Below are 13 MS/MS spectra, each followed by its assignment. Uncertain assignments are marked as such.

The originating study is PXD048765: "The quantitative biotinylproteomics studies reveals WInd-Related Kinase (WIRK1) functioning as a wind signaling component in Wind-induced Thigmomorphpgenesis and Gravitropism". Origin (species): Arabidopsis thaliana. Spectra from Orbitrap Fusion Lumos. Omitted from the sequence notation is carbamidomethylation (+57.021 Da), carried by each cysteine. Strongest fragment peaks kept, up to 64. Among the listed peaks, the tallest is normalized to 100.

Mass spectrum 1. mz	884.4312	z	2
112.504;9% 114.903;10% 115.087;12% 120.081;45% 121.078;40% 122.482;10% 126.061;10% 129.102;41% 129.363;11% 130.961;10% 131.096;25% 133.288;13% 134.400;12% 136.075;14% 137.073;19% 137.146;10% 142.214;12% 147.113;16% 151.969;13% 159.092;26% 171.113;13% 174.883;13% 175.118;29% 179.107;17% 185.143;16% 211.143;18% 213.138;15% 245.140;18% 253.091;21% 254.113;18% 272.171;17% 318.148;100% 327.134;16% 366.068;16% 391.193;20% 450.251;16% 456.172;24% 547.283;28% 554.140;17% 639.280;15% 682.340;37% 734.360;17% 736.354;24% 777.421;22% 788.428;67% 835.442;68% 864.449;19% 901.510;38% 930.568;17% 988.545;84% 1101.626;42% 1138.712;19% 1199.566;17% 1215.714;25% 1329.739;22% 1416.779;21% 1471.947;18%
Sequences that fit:
1. S[+79.9663]PSSDLLSILQGVTDR	good
Calculated monoisotopic mass: 1766.8452 Da | Precursor mass error: +1.5 ppm | Protein: Protein ESSENTIAL FOR POTEXVIRUS ACCUMULATION 1 (EXA1, Q9FMM3) | Taxon: Arabidopsis thaliana | Order taken from the database: S1-S3, D5-L6, L10-Q11, G12-V13, T14-D15
Explained peaks: y1 at 175.12, b3-H3PO4 at 254.11, y3 at 391.19, b5-H3PO4 at 456.17, y5 at 547.28, b7-H3PO4 at 682.34, y7 at 788.43, prec-H3PO4^2 at 835.44, y8 at 901.51, y9 at 988.55, y10 at 1101.63, y12 at 1329.74, y13 at 1416.78

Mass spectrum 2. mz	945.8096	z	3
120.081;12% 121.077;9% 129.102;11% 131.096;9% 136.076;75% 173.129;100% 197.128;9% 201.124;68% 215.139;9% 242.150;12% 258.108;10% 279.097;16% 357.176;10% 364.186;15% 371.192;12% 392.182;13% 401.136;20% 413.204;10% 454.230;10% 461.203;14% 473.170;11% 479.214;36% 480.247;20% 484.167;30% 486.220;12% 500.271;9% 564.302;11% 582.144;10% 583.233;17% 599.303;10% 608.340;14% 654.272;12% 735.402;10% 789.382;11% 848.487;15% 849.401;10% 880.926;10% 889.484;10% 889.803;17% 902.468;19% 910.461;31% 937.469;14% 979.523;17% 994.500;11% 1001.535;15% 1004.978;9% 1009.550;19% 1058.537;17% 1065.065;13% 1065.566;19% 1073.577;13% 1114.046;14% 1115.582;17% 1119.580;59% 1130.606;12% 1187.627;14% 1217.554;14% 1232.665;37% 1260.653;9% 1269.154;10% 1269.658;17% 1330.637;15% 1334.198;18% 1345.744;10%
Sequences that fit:
1. SLYDLQELLDTTIIAS[+79.9663]SGNLKGFEK	good
2. SLYDLQELLDTTIIASS[+79.9663]GNLKGFEK	speculative
Localization is not certain.
Calculated monoisotopic mass: 2834.3991 Da | Precursor mass error: +2.8 ppm | Protein: Leucine-rich repeat receptor protein kinase HPCA1 (HPCA1, Q8GZ99) | Taxon: Arabidopsis thaliana | Order taken from the database: S1-L2, L5-Q6, D10-I13, A15-S16, S17-L20, G22-K25
Explained peaks (top candidate): F immonium at 120.08, y1-H2O at 129.10, Y immonium at 136.08, a2 at 173.13, internal TI-H2O at 197.13, b2 at 201.12, internal TI at 215.14, internal LQ at 242.15, internal QE at 258.11, internal YD at 279.10, internal DLQ at 357.18, b3 at 364.19, internal LQE at 371.19, internal LYD at 392.18, b4-H2O at 461.20, b4 at 479.21, y4 at 480.25, internal DLQE at 486.22, y5 at 608.34, b7 at 849.40, y16^2 at 880.93, y17^2 at 937.47, y9 at 979.52, y19-H3PO4^2 at 1009.55, y19^2 at 1058.54, y20-H3PO4^2 at 1073.58, y20-NH3^2 at 1114.05, y11-H3PO4 at 1119.58, y22-H3PO4^2 at 1187.63, y11 at 1217.55, y12-H3PO4 at 1232.67, y23-H3PO4^2 at 1269.15, y23-H3PO4^2 13C at 1269.66, y12 at 1330.64, y13-H3PO4 at 1345.74

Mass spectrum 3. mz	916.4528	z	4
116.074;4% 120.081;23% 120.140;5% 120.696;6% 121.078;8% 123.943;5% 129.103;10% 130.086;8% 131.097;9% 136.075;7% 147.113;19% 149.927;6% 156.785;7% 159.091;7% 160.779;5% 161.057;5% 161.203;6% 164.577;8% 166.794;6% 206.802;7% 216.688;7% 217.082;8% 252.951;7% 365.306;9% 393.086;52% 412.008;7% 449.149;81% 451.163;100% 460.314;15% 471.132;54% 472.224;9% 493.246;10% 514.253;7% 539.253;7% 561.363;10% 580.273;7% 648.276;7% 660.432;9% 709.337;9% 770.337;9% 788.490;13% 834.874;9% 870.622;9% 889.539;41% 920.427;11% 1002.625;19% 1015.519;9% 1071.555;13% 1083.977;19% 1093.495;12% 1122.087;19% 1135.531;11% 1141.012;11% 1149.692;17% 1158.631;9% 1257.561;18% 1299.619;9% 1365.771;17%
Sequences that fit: none found

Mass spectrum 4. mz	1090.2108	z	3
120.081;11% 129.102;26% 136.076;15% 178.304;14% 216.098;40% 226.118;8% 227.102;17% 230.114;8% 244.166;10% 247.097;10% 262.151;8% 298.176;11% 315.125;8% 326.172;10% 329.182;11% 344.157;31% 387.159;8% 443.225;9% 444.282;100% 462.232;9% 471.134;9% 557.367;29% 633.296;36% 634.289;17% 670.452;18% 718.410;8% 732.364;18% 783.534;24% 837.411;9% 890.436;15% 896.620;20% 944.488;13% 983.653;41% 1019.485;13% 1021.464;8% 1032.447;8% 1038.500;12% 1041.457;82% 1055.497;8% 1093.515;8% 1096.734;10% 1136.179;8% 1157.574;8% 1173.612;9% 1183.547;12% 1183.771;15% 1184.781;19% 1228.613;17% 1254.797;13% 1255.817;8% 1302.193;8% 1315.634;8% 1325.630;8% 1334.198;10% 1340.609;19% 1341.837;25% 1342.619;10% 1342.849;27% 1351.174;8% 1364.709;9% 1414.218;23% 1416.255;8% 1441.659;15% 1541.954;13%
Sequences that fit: not identified

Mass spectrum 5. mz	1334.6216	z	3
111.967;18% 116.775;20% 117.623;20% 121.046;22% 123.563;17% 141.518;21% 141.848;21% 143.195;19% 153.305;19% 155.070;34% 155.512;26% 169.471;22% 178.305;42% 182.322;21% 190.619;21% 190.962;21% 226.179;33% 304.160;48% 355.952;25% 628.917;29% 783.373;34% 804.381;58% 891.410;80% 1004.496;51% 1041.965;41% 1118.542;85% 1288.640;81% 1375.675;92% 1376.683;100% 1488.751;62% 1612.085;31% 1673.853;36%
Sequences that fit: no reliable match

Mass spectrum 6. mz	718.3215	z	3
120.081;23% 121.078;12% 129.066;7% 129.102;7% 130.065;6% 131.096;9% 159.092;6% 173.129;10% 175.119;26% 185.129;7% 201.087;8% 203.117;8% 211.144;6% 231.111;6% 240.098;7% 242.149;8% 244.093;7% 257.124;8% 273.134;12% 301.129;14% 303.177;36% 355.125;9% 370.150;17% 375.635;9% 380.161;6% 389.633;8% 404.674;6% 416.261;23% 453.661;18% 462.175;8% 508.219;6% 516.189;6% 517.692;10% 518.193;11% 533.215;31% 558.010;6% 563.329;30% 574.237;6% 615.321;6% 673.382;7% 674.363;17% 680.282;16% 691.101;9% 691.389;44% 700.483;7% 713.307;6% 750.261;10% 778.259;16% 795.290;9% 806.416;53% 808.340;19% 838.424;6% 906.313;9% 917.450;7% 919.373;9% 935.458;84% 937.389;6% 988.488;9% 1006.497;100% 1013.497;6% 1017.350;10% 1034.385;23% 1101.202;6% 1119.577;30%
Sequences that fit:
1. NWS[+79.9663]YFQQLAEDQFIQR	firm
Calculated monoisotopic mass: 2151.9415 Da | Precursor mass error: +0.5 ppm | Protein: RAF-like serine/threonine-protein kinase 20 (RAF20, Q9SAJ2) | Taxon: Arabidopsis thaliana | Order taken from the database: N1-W2, S3-F5
Explained peaks: F immonium at 120.08, W immonium at 159.09, y1 at 175.12, internal LA at 185.13, internal AE at 201.09, internal QL at 242.15, internal DQ at 244.09, internal QQ at 257.12, a2 at 273.13, b2 at 301.13, y2 at 303.18, b3-H3PO4 at 370.15, y3 at 416.26, b4-H3PO4 at 533.22, y4 at 563.33, y10-H2O^2 at 615.32, y5-NH3 at 674.36, b5-H3PO4 at 680.28, y5 at 691.39, a5 at 750.26, b5 at 778.26, y6 at 806.42, b6-H3PO4 at 808.34, b6 at 906.31, y7-H2O at 917.45, y7 at 935.46, y8-H2O at 988.49, y8 at 1006.50, b7-NH3 at 1017.35, b7 at 1034.39, y9 at 1119.58

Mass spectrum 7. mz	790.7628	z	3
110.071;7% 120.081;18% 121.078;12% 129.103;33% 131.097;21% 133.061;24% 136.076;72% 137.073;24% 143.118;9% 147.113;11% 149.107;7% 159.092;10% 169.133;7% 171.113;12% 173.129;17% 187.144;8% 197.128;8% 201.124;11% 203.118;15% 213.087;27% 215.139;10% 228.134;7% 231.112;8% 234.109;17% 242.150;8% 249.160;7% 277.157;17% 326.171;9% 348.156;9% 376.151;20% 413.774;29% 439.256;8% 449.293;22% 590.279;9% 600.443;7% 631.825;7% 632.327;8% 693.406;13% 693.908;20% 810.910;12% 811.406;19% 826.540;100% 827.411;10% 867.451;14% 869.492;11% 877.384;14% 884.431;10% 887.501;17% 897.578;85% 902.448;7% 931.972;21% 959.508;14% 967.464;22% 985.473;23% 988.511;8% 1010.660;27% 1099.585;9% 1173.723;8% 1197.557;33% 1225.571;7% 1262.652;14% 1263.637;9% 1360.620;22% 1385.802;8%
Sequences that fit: unknown

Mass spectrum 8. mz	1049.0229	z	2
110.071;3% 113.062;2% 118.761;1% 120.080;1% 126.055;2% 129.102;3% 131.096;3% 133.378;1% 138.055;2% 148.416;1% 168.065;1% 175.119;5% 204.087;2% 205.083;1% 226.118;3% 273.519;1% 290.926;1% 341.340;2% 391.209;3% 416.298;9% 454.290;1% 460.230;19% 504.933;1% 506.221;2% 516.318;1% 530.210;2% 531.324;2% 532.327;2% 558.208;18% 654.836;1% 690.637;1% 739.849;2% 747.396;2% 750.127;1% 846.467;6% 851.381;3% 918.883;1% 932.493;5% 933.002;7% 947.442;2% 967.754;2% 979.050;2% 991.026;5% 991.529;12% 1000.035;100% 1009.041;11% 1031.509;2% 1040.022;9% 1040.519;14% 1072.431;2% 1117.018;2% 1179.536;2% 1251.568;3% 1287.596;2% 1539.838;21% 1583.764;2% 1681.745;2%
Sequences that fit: unassigned

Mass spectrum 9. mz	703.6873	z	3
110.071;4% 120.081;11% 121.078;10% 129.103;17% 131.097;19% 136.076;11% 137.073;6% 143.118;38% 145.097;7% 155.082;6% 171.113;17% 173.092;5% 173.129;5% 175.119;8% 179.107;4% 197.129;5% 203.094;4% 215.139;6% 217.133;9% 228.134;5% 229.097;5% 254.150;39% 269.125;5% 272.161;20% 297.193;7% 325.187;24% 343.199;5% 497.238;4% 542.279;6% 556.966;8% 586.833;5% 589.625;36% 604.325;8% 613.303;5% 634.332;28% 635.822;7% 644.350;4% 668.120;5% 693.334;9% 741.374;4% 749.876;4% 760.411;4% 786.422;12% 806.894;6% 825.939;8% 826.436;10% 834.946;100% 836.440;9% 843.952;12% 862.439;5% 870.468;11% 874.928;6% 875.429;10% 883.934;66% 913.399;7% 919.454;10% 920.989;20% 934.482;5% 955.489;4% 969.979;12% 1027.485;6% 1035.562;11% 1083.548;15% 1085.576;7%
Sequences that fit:
1. GITAPGNIDSLRLS[+79.9663]PNFTR	good
2. GITAPGNIDS[+79.9663]LRLSPNFTR	speculative
Localization is not certain.
Calculated monoisotopic mass: 2108.0416 Da | Precursor mass error: -0.7 ppm | Protein: Protein NEDD1 (NEDD1, B3H5K9) | Taxon: Arabidopsis thaliana | Order taken from the database: G1-I2, P5-G6, S10-S14, P15-T18
Explained peaks (top candidate): F immonium at 120.08, a2 at 143.12, internal TA-CO at 145.10, internal PG at 155.08, b2 at 171.11, internal TA at 173.09, y1 at 175.12, internal IT-H2O at 197.13, internal IT at 215.14, internal NI at 228.13, b3-H2O at 254.15, internal PGN at 269.13, b3 at 272.16, b4-H2O at 325.19, b4 at 343.20, internal PGNID at 497.24, y10-H3PO4^2 at 586.83, y16^3 at 613.30, y5 at 634.33, y10^2 at 635.82, y11-H3PO4^2 at 644.35, y11^2 at 693.33, y12^2 at 749.88, y14-H3PO4^2 at 786.42, y13^2 at 806.89, y15-H3PO4^2 at 834.95, y16-H3PO4^2 at 870.47, y15-H2O^2 at 874.93, y15-NH3^2 at 875.43, y15^2 at 883.93, y16^2 at 919.45, y17-H3PO4^2 at 920.99, y17^2 at 969.98

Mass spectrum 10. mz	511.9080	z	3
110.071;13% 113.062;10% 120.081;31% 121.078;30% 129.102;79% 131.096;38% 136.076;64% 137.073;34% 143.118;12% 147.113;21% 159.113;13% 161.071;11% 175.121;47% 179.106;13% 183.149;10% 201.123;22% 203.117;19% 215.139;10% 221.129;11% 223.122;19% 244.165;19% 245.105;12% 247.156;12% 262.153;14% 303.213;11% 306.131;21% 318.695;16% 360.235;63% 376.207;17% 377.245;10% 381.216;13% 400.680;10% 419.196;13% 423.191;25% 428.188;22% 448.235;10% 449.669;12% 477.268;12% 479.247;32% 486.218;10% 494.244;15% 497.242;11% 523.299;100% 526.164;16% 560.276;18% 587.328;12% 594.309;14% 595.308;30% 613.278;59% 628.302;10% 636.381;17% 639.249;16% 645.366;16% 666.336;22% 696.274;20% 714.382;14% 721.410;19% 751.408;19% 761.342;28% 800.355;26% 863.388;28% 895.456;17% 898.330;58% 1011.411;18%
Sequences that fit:
1. S[+79.9663]RSDLGSDLYGKR	fair
2. SRS[+79.9663]DLGSDLYGKR	speculative
Localization is not certain.
Protein: Protein FREE1 (FREE1, Q9ASS2) | Taxon: Arabidopsis thaliana
Explained peaks (top candidate): Y immonium at 136.08, y1 at 175.12, y4^2 at 262.15, y2 at 303.21, y5^2 at 318.70, y3 at 360.24, y6^2 at 376.21, b8-H3PO4^2 at 400.68, b4-H3PO4 at 428.19, y8^2 at 448.24, b8^2 at 449.67, prec-H3PO4^3 at 479.25, y4 at 523.30, b4 at 526.16, y5 at 636.38, b5 at 639.25, b6 at 696.27, y6 at 751.41, b8-H3PO4 at 800.36, y8 at 895.46, b8 at 898.33, b9 at 1011.41

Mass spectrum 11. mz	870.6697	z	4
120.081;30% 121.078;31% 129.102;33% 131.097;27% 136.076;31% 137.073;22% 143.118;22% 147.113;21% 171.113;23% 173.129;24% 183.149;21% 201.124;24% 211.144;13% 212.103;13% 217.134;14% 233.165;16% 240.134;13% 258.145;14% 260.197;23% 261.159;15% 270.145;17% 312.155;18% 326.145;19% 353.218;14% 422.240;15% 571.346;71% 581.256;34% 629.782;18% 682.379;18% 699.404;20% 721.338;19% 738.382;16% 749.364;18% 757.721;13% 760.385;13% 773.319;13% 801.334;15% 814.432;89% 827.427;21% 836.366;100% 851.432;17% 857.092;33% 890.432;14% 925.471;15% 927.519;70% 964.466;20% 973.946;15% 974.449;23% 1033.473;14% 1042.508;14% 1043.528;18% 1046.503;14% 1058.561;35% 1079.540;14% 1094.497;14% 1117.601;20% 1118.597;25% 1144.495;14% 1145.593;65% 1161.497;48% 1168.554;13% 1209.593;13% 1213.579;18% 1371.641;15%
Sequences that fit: unassigned

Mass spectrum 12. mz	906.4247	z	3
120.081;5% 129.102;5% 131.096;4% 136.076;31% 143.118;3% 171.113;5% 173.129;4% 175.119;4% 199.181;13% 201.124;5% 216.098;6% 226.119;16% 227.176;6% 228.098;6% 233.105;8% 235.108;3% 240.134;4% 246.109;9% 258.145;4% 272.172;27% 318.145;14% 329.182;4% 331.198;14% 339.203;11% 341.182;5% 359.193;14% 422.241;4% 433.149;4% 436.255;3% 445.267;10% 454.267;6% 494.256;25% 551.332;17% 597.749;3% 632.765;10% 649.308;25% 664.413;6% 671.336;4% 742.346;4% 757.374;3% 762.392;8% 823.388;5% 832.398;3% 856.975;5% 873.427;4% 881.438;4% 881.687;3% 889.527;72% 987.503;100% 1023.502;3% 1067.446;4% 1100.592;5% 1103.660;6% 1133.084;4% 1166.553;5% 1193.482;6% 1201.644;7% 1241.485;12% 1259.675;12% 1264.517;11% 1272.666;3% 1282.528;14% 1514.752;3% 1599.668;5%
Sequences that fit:
1. TSGLPSQTS[+79.9663]GAGSAYATLPQLPLS[+79.9663]PR	tentative
2. TSGLPSQT[+79.9663]SGAGSAYATLPQLPLS[+79.9663]PR	speculative
3. TSGLPS[+79.9663]QTSGAGSAYATLPQLPLS[+79.9663]PR	speculative
4. TSGLPSQTSGAGS[+79.9663]AYATLPQLPLS[+79.9663]PR	speculative
Localization is not certain.
Protein: Enhancer of mRNA-decapping protein 4 (VCS, Q9LTT8) | Taxon: Arabidopsis thaliana
Explained peaks (top candidate): Y immonium at 136.08, internal GL-CO at 143.12, internal GL at 171.11, y1 at 175.12, internal SQ at 216.10, internal PQ at 226.12, b3-H2O at 228.10, internal AY at 235.11, internal SGL-H2O at 240.13, b3 at 246.11, internal SGL at 258.15, y2 at 272.17, a4 at 331.20, internal LPQ at 339.20, b4-H2O at 341.18, b4 at 359.19, internal PQLP at 436.26, y8-H3PO4^2 at 445.27, y8^2 at 494.26, y5-H3PO4 at 551.33, y5 at 649.31, y6-H3PO4 at 664.41, b7 at 671.34, y6 at 762.39, y7-NH3 at 873.43, y17-NH3^2 at 881.44, y8-H3PO4 at 889.53, y8 at 987.50, b11 at 1067.45, y9 at 1100.59, y10-H3PO4 at 1103.66, b13-H2O at 1193.48, y10 at 1201.64, b14-H2O at 1264.52, y11 at 1272.67, b14 at 1282.53, b17-H2O at 1599.67

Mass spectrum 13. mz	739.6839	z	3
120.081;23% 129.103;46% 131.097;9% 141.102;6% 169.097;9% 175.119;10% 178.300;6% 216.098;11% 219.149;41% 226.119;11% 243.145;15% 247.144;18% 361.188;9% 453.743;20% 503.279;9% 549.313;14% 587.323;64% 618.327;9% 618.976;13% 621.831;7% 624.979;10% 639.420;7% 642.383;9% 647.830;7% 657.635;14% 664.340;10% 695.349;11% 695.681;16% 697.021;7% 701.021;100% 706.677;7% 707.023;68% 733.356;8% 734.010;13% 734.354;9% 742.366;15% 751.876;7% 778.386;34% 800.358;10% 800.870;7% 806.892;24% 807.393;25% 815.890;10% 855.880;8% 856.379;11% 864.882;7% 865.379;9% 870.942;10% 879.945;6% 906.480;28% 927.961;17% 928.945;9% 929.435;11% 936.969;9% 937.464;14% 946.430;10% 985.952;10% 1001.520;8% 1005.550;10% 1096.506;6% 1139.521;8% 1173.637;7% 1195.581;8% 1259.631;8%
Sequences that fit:
1. FVNKEDGSS[+79.9663]PAVKNDFINR	good
Calculated monoisotopic mass: 2216.0263 Da | Precursor mass error: +1.6 ppm | Protein: E3 ubiquitin-protein ligase BRE1-like 1 (HUB1, Q8RXD6) | Taxon: Arabidopsis thaliana | Order taken from the database: F1-V2, G7-S9, P10-A11, F16-N18
Explained peaks: F immonium at 120.08, internal PA-CO at 141.10, internal PA at 169.10, y1 at 175.12, a2 at 219.15, internal NK at 243.15, b2 at 247.14, b3 at 361.19, y7^2 at 453.74, y8^2 at 503.28, y4 at 549.31, y10^2 at 587.32, b5 at 618.33, y11-H3PO4^2 at 621.83, y17^3 at 657.64, y5 at 664.34, prec-H3PO4^3 at 707.02, b6 at 733.36, prec-NH3^3 at 734.01, prec-NH3^3 13C at 734.35, y6 at 778.39, y14^2 at 800.36, y14^2 13C at 800.87, y15-H3PO4^2 at 815.89, y15-H2O^2 at 855.88, y15-NH3^2 at 856.38, y15^2 at 864.88, y15^2 13C at 865.38, y16-H3PO4^2 at 879.95, y7 at 906.48, y17-H3PO4^2 at 936.97, y17-H3PO4^2 13C at 937.46, b9-H3PO4 at 946.43, y17^2 at 985.95, y8 at 1005.55, y10 at 1173.64